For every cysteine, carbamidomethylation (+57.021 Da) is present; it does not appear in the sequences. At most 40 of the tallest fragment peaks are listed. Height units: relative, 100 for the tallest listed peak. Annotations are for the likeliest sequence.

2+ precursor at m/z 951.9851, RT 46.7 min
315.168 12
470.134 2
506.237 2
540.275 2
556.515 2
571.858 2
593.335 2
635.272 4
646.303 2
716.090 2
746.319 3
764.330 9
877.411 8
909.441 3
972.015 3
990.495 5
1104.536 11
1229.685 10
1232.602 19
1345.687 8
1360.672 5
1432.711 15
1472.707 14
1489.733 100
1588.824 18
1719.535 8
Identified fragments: 315.168: b4, 506.237: y3, 540.275: b7-H2O, 635.272: y4, 746.319: y5-H2O, 764.330: y5, 877.411: y6, 990.495: y7, 1104.536: y8, 1232.602: y9, 1345.687: y10, 1432.711: y11, 1472.707: y12-NH3, 1489.733: y12, 1588.824: y13
Hits:
* ATAAVGSLQNLIEEW(+15.99)ER (70%)

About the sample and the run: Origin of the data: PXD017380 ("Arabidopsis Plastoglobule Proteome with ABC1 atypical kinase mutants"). Taxonomy: Arabidopsis thaliana. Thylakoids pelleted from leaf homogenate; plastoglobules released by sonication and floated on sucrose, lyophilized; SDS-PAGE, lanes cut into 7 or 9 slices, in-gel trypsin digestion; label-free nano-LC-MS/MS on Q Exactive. Conditions of this sample: strain: Col-0; time: 2.5 weeks growth; medium: soil, 16 hour photoperiod. The digest was prepared with trypsin. The instrument used was Q Exactive.